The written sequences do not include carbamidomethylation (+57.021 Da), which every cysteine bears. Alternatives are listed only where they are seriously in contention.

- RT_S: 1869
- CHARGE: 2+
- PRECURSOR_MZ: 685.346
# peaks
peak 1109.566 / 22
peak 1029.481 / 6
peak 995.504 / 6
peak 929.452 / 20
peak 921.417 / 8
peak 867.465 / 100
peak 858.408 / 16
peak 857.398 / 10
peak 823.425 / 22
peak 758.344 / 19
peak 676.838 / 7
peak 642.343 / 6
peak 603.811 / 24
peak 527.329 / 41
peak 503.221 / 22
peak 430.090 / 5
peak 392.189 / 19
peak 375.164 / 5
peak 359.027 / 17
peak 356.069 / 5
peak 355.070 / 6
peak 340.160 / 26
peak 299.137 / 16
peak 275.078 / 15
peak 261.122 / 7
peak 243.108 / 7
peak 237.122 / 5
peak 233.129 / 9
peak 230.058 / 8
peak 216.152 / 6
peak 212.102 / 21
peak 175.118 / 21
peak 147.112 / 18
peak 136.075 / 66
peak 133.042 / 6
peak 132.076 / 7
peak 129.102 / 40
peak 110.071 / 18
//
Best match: YPNQPQDGPVVR [99%]
Chemical formula: C60H92N18O19
Calculated monoisotopic mass: 1368.6786 Da
Explained intensity: 55%
Bond coverage: 6 of 11
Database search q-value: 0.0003
Organism: Nasonia vitripennis
Residues whose order the peaks leave open: P5-D7, G8-V11
Fragment annotation:
| m/z | ion |
|---|---|
| 136.08 | immonium Y |
| 175.12 | y1 |
| 212.10 | int. PN |
| 233.13 | a2 |
| 243.11 | b2-H2O |
| 261.12 | b2 |
| 340.16 | int. PNQ |
| 375.16 | b3 |
| 503.22 | b4 |
| 527.33 | y5 |
| 603.81 | y11++ |
| 676.84 | precursor-NH3++ |
| 867.47 | y8 |
| 1109.57 | y10 |

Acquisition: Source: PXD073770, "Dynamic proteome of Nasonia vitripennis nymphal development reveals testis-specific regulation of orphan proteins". Sample: Nasonia vitripennis. Digest: trypsin. Spectra from Q Exactive HF.